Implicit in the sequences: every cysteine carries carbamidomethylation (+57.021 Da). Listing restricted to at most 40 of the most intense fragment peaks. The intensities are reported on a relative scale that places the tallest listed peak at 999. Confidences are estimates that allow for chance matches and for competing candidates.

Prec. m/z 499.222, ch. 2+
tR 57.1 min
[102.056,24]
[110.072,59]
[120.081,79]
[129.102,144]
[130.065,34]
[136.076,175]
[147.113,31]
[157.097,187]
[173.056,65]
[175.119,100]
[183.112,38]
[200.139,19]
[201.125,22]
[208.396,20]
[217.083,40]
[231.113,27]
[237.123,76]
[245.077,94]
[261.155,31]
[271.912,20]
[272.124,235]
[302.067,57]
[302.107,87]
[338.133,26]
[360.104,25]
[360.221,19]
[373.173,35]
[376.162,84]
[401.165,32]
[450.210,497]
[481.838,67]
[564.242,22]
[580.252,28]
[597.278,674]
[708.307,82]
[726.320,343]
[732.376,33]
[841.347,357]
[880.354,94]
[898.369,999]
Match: VGDEFGW[Dioxidation]R (fairly high, 90%)
Monoisotopic mass: 996.4301 Da
Backbone bonds with an ion: 6 of 7
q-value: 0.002
Neutral mass: 996.429 Da
Order taken from the database: G6-W7
Fragment assignments: 102.056 immonium E, 120.081 immonium F, 129.102 a2, 157.097 b2, 173.056 internal GD, 175.119 y1, 217.083 internal DE-CO, 245.077 internal DE, 272.124 b3, 373.173 a4, 376.162 y2-NH3, 401.165 b4, 450.210 y3, 580.252 y4-NH3, 597.278 y4, 708.307 y5-H2O, 726.320 y5, 841.347 y6, 880.354 y7-H2O, 898.369 y7

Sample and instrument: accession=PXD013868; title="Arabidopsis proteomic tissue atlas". Organism of origin: Arabidopsis thaliana. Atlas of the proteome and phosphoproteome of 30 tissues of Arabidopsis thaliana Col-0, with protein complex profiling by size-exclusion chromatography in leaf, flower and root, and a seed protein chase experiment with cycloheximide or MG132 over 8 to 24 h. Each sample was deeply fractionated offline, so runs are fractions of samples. The sample: strain: Columbia-0; genotype: wild type. The protein sample was treated with trypsin for digestion. The mass spectrometer used was Q Exactive HF, with HCD as the fragmentation method.